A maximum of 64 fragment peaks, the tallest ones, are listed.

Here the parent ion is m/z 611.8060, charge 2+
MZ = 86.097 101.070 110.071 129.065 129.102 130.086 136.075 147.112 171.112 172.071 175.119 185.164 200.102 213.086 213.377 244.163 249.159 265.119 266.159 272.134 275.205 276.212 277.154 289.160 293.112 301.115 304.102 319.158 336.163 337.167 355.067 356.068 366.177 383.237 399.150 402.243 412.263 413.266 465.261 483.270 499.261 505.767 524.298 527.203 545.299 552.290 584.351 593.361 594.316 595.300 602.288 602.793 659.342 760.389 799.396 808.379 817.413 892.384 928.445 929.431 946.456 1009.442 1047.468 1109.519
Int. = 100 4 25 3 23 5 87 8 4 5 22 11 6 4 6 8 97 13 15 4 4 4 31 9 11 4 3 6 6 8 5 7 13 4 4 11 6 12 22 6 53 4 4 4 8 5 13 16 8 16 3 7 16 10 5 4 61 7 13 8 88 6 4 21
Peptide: IYEGTNE[+14.0157]INR
Estimated confidence: probable
Other candidates: none
Precursor mass error: -1.2 ppm | Share of listed intensity explained: 62% | Cleavages seen: 9 of 9
Identified fragments: imm L/I = 86.10, a2 = 249.16, y8 = 946.46, imm Y = 136.08, y7 = 817.41, b2 = 277.15, y1 = 175.12, y9 = 1109.52, y5 = 659.34, y8-H2O = 928.45, YE-CO internal = 265.12, YE internal = 293.11, y3 = 402.24, y6 = 760.39, y2 = 289.16, y8-NH3 = 929.43, y4 = 545.30, prec-H2O²⁺ = 602.79, y7-H2O = 799.40, y2-NH3 = 272.13

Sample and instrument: This sample is of Maribacter sp. MAR_2009_72 origin. Sample details: strain: MAR_2009_72 (DSM 29384); material: cells; medium: HaHa_100V with 0.3 g/L casamino acids; treatment: galactose; dose: 2 g/L; time: harvest at OD600 0.25. Protease for the digest: trypsin. Mass spectrometer Q Exactive HF, fragmentation HCD.